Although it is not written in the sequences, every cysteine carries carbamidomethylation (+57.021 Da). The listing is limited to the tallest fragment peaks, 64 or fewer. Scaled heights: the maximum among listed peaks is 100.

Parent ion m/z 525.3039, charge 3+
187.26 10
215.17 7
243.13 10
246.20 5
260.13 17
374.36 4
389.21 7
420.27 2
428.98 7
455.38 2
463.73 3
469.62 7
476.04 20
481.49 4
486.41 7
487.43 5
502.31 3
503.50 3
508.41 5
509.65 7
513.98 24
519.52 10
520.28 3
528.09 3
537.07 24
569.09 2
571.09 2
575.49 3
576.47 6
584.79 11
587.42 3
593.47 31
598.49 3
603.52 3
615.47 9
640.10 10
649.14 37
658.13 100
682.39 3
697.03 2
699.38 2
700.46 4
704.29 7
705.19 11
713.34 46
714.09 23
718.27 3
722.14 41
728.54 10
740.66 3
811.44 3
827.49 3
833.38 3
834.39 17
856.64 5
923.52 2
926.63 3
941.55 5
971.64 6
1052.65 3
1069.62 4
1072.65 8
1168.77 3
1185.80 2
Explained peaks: 243.13 b2-NH3, 246.20 y2, 260.13 b2, 374.36 y3, 389.21 b3, 428.98 y7++, 486.41 y8++, 502.31 b4, 519.52 parent-H2O+++, 537.07 y9++, 593.47 y10++, 615.47 y5, 649.14 y11-H2O++, 658.13 y11++, 718.27 b6, 722.14 y12++, 728.54 y6, 856.64 y7, 941.55 b8-H2O, 971.64 y8, 1069.62 b9-H2O, 1072.65 y9, 1168.77 y10-NH3, 1185.80 y10
Putative peptide: MQELTDKLQLKVK - 0.99
Chemical formula: C69H124N18O21S; Cleavages seen: 10 of 12; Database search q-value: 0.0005; Protein match: Myosin-15 isoform X1 (MYH15, A0ABM5FX89); Species: Pogona vitticeps; Neutral mass: 1572.890 Da; Stretches of unproven order: Q9-L10, V12-K13

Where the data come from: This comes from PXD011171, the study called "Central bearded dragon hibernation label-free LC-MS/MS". Organism of origin: Pogona vitticeps. The study profiles transcriptome and proteome changes across the hibernation season in a reptile, the central bearded dragon. Brain, heart and skeletal muscle were taken from three male animals per time point; proteomics compared late hibernation with 2 months post-arousal using label-free quantification. Proteins were digested with trypsin. Instrument of acquisition: Orbitrap Fusion Lumos. Fragment m/z values are accurate only to about 0.5.